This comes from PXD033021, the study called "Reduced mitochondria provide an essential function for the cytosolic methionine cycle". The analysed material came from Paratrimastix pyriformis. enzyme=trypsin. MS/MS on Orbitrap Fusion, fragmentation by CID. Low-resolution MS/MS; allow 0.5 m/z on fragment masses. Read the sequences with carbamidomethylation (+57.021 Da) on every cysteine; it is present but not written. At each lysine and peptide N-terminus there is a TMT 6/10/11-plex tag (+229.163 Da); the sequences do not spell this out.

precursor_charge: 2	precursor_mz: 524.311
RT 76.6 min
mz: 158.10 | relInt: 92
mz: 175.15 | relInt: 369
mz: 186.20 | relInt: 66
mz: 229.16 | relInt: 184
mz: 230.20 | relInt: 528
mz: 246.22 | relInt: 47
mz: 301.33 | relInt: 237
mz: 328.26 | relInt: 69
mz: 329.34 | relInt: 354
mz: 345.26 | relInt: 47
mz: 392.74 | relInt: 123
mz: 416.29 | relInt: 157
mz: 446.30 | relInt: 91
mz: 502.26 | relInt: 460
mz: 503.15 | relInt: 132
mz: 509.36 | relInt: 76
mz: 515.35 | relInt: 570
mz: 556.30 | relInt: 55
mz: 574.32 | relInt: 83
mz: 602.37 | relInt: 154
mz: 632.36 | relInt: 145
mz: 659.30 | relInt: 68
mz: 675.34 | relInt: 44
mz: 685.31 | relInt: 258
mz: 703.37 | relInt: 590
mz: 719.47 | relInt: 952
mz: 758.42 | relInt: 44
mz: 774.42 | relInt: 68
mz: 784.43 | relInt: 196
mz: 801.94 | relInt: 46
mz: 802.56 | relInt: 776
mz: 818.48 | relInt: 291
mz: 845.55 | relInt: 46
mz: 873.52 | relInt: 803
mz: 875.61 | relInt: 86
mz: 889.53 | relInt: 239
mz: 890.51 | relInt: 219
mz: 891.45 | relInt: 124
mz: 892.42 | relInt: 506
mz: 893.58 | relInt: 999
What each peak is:
- y1, 175.15
- y2, 246.22
- y3, 345.26
- y4, 446.30
- y5, 632.36
- y6, 719.47
- b1, 329.34
- b2, 416.29
- b3, 602.37
- b4, 703.37
- b5, 802.56
- b6, 873.52
- y1-NH3, 158.10
- y2-NH3, 229.16
- y3-NH3, 328.26
- b4-H2O, 685.31
- b5-H2O, 784.43
- a1, 301.33
- a3, 574.32
- a4, 675.34
- a5, 774.42
- a6, 845.55
- precursor-H2O^2, 515.35
Proposed sequence: VSWTVAR, 99%
Formula: C45[13C]4H79N12[15N]O12 | Calculated mass: 1046.6076 Da | Intensity explained: 61% | Backbone bonds with an ion: 6 of 6 | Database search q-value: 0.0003 | Precursor neutral mass: 1046.607 Da | Order taken from the database: none